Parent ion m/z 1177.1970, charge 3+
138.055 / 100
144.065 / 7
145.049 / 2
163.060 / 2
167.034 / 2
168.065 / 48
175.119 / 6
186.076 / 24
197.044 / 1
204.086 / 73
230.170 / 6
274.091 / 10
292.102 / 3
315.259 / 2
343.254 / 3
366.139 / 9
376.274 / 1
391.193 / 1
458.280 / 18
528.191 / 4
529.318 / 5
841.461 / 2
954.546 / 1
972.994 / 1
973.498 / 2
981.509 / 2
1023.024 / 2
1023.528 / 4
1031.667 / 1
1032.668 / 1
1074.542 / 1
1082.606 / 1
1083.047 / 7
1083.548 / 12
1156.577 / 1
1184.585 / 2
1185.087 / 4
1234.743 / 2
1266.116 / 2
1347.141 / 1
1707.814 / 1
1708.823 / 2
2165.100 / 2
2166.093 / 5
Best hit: (tmt)-LDAPTNLQFVNETDR with an N-glycan of about 1566 Da, composition not settled, taking the precursor as the M+2 isotope peak
Match confidence: 90%
Fragment assignments: {"HexNAc fragment": 138.055, "HexNAc fragment": 144.065, "HexNAc-2H2O": 168.065, "y1": 175.119, "HexNAc-H2O": 186.076, "HexNAc": 204.086, "tag ion": 230.170, "a1": 315.259, "b1": 343.254, "HexHexNAc": 366.139, "y3": 391.193, "b2": 458.280, "Hex2HexNAc": 528.191, "b3": 529.318, "b6": 841.461, "b7": 954.546, "Y0^2+": 981.509, "b8": 1082.606, "Y1^2+": 1083.047, "Y1^2+ isotope": 1083.548, "Y2^2+": 1184.585, "Y2^2+ isotope": 1185.087, "Y1": 2165.100, "Y1 isotope": 2166.093}

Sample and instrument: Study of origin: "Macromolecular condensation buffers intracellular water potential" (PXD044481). The sample is from Mus musculus. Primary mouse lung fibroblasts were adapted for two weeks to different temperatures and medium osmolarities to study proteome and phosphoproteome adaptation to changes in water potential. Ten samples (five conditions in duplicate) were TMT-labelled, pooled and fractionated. Digestion enzyme: trypsin. Acquisition: HCD on Q Exactive.